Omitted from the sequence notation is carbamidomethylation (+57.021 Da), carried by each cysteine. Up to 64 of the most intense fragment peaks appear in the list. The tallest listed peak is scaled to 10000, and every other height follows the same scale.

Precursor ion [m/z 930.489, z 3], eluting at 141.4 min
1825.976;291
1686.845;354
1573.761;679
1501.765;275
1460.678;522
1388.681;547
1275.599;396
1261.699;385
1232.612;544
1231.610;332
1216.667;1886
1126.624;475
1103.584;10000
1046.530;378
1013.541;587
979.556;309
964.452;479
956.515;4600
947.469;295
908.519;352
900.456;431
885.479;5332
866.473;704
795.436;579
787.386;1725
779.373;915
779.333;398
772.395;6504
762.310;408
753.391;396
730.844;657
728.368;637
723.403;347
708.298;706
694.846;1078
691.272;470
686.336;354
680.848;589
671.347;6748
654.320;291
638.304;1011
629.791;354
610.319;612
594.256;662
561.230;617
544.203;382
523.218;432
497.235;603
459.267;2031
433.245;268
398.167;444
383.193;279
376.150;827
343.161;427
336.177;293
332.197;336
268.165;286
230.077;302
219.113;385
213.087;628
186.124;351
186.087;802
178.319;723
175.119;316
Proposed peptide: ANPDYFAGKPAVDNLIFAITPDANVR (leaning); or ANPDYFAGKPAVDNLLFAITPDANVR (doubtful)
Precursor neutral mass: 2788.445 Da
Peak labels (best match):
1825.976;291 = y(17)
1686.845;354 = b(16)
1573.761;679 = b(15)
1501.765;275 = n/a
1460.678;522 = b(14)
1388.681;547 = n/a
1275.599;396 = n/a
1261.699;385 = n/a
1232.612;544 = n/a
1231.610;332 = b(12)
1216.667;1886 = y(11)
1126.624;475 = n/a
1103.584;10000 = y(10)
1046.530;378 = n/a
1013.541;587 = n/a
979.556;309 = n/a
964.452;479 = b(9)
956.515;4600 = y(9)
947.469;295 = n/a
908.519;352 = n/a
900.456;431 = n/a
885.479;5332 = y(8)
866.473;704 = n/a
795.436;579 = n/a
787.386;1725 = b(15)^2
779.373;915 = n/a
779.333;398 = b(7)
772.395;6504 = y(7)
762.310;408 = b(7)-17
753.391;396 = n/a
730.844;657 = b(14)^2
728.368;637 = n/a
723.403;347 = n/a
708.298;706 = b(6)
694.846;1078 = n/a
691.272;470 = b(6)-17
686.336;354 = n/a
680.848;589 = n/a
671.347;6748 = y(6)
654.320;291 = y(6)-17
638.304;1011 = n/a
629.791;354 = n/a
610.319;612 = internal PAVDNL
594.256;662 = internal PDYFA
561.230;617 = b(5)
544.203;382 = b(5)-17
523.218;432 = internal PDYF
497.235;603 = internal PAVDN
459.267;2031 = y(4)
433.245;268 = internal FAIT
398.167;444 = b(4)
383.193;279 = internal PAVD
376.150;827 = internal PDY
343.161;427 = internal DNL
336.177;293 = y(6)^2
332.197;336 = internal IFA
268.165;286 = internal PAV
230.077;302 = internal DN
219.113;385 = internal FA
213.087;628 = internal PD
186.124;351 = internal GK
186.087;802 = b(2)
178.319;723 = n/a
175.119;316 = y(1)

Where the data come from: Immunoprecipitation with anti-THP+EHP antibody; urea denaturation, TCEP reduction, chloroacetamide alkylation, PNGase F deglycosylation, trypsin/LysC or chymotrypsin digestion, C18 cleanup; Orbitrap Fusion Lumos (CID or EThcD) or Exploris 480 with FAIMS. The enzyme used for digestion was trypsin. Frag. method: HCD.